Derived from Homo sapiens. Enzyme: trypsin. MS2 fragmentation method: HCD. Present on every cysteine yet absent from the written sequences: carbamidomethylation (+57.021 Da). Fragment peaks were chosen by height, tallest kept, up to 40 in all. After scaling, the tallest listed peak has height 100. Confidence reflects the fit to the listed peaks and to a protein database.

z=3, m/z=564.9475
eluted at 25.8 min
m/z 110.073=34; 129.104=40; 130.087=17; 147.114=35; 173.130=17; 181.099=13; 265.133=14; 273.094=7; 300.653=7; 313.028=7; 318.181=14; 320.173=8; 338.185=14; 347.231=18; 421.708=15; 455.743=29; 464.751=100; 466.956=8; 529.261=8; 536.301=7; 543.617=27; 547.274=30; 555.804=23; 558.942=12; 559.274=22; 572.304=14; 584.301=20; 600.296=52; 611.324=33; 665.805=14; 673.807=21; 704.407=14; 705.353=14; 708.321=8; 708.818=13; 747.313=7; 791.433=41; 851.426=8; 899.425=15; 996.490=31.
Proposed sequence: RPM[+15.9949]QAPPGHDQDSLK [0.99]
Mass error: +9.3 ppm
Bonds covered: 8 of 14
Taxon: Homo sapiens
Precursor neutral mass: 1691.821 Da
What each peak is:
m/z 147.114: y1
m/z 347.231: y3
m/z 705.353: y6
m/z 421.708: y7^2+
m/z 899.425: y8
m/z 996.490: y9
m/z 547.274: y10^2+
m/z 529.261: b4
m/z 265.133: b4^2+
m/z 600.296: b5
m/z 300.653: b5^2+
m/z 851.426: b8
m/z 673.807: b12^2+
m/z 129.104: y1-H2O
m/z 130.087: y1-NH3
m/z 572.304: y5-H2O
m/z 536.301: b5-CH4SO
m/z 708.321: b13-H2O^2+
m/z 708.818: b13-NH3^2+
m/z 543.617: precursor-CH4SO^3+
m/z 558.942: precursor-H2O^3+
m/z 559.274: precursor-NH3^3+
m/z 110.073: imm. H